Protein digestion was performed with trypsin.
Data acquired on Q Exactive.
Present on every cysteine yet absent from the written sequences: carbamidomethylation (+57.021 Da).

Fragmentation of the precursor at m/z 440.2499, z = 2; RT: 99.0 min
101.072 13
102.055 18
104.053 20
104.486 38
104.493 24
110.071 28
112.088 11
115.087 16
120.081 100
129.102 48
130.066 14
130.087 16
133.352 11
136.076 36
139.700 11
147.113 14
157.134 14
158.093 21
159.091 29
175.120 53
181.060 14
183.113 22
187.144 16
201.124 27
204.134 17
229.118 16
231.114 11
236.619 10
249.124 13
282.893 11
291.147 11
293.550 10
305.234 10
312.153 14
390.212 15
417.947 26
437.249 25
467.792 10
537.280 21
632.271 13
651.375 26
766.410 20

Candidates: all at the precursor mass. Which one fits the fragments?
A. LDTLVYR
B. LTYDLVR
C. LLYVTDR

The answer is A.

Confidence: 0.90
Peak annotations:
- y1, 175.120
- y3, 437.249
- y5, 651.375
- y6, 766.410
- b2, 229.118
- y1-17, 158.093
- b3-18, 312.153
- a2, 201.124
- imm. R-17, 112.088
- imm. Y, 136.076